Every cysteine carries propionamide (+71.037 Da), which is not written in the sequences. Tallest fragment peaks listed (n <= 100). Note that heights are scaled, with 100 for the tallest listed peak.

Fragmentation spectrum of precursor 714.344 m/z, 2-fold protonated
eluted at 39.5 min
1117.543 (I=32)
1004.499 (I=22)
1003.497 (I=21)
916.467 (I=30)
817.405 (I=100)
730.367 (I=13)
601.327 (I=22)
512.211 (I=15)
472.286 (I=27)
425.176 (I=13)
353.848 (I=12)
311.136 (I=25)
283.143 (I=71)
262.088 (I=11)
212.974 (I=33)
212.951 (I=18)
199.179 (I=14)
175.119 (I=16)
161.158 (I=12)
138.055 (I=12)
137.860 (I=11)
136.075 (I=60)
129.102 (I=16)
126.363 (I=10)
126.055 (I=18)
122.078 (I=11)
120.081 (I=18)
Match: YFNSVSEEPVTR [almost certain, 99%]
Molecular formula: C63H94N16O22 | Monoisotopic mass: 1426.6729 Da | Share of listed intensity explained: 73% | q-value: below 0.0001 | Source protein: Basement membrane-specific heparan sulfate proteoglycan core protein (LAMA1, F1MEG3) | Measured neutral mass: 1426.673 Da
Matched peaks: {"175.12": "y1", "472.29": "y4", "601.33": "y5", "730.37": "y6", "817.41": "y7", "916.47": "y8", "1003.50": "y9", "1117.54": "y10", "311.14": "b2", "425.18": "b3", "512.21": "b4", "283.14": "a2", "120.08": "immonium F", "136.08": "immonium Y", "1004.50": "y9 13C"}

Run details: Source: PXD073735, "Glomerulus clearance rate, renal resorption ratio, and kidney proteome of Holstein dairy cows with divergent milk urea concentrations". Material from Bos taurus was analysed. Sample conditions: strain: German Holstein; material: kidney cortex and medulla; medium: total mixed ration, 15% crude protein. The digesting enzyme was trypsin. Data acquired on Q Exactive HF.